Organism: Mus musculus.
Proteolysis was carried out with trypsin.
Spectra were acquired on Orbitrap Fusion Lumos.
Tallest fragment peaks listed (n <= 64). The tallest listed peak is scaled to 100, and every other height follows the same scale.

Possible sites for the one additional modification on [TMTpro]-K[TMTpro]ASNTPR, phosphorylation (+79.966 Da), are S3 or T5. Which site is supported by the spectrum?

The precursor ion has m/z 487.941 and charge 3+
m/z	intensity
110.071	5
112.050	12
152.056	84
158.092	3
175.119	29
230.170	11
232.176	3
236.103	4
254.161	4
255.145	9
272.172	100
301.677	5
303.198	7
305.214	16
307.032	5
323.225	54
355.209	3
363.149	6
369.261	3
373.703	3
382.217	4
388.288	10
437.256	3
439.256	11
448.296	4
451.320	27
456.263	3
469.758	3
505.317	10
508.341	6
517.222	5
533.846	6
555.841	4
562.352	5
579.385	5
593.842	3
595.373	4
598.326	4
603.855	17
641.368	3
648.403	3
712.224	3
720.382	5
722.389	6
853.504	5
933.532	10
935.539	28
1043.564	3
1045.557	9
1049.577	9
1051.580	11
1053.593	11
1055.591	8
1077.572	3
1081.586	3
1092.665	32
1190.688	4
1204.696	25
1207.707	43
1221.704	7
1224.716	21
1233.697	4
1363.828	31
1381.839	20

The answer is T5, corresponding to [TMTpro]-K[TMTpro]ASNT[Phospho]PR. Agreement with b3²⁺ at 448.296 and b4²⁺ at 505.317 is found for T5 but not for S3.

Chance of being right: 99%
Peak assignments: {"158.092": "y1-NH3", "175.119": "y1", "254.161": "y2-H2O", "255.145": "y2-NH3", "272.172": "y2", "305.214": "cleaved tag", "355.209": "y3-H3PO4", "363.149": "y6²⁺", "369.261": "b1²⁺", "448.296": "b3²⁺", "505.317": "b4²⁺", "1092.665": "b5-H3PO4"}